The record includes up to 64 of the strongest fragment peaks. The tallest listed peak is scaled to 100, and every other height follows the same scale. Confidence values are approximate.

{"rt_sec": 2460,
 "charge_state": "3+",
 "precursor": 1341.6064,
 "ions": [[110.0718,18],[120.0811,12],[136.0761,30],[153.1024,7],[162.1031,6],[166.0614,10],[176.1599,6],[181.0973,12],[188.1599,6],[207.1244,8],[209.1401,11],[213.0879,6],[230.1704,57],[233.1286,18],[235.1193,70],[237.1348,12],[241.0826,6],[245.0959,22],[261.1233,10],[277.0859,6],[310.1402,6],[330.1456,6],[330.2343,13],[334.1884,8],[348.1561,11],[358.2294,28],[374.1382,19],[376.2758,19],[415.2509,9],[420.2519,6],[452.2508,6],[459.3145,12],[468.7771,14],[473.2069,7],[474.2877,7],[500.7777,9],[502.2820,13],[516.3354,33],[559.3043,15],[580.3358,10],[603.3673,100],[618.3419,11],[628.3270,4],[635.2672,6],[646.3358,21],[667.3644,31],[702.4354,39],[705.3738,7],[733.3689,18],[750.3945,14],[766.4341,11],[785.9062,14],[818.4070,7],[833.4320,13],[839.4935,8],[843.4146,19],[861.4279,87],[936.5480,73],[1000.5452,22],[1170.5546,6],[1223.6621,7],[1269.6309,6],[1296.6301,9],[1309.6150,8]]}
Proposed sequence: (+229.16)-QGSGSSQPM(+15.99)EVQEGYGFGSDDPYSSAEPHVSGM(+15.99)K(+229.16) (confidence 90%)
Formula: C164[13C]8H258N42[15N]2O63S2 | Theoretical neutral mass: 4021.7988 Da | Matched intensity: 76% | Bond coverage: 13 of 33 | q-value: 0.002 | Source protein: Transcription intermediary factor 1-beta (Trim28, Q62318) | Protein positions: 436-469 | Organism: Mus musculus | Observed mass: 4021.797 Da
Labelled peaks: y1 = 376.28; y3 = 580.34; y4 = 667.36; y4++ = 334.19; y5 = 766.43; y6++ = 452.25; y7 = 1000.55; y7++ = 500.78; b1 = 358.23; b2 = 415.25; b3 = 502.28; b4 = 559.30; b5 = 646.34; b6 = 733.37; b7 = 861.43; y2-CH4SO = 459.31; y3-CH4SO = 516.34; y4-CH4SO = 603.37; y5-CH4SO = 702.44; y6-CH4SO = 839.49; y6-CH4SO++ = 420.25; y7-CH4SO = 936.55; y7-CH4SO++ = 468.78; y10-CH4SO = 1223.66; b5-H2O = 628.33; b7-H2O = 843.41; b10-CH4SO = 1170.55; b11-CH4SO = 1269.63; a1 = 330.23; a3 = 474.29; a5 = 618.34; a6 = 705.37; a7 = 833.43; int PYS-H2O = 330.15; int PYS = 348.16; int PM(+15.99)E = 374.14; int PM(+15.99)EV = 473.21; int PYSSAE = 635.27; immonium H = 110.07; immonium F = 120.08; immonium Y = 136.08; cleaved tag = 230.17

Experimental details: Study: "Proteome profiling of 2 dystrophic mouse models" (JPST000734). Organism of origin: Mus musculus. Muscle cryosections lysed in SDS, filter-aided digestion with trypsin, TMT10plex labelling, IPG-IEF pH 3.7-4.9 peptide fractionation; nanoLC C18 with DMSO/formic acid gradient, Q Exactive data-dependent top-5 HCD. Digested with trypsin. Recorded with HCD fragmentation (instrument: Q Exactive).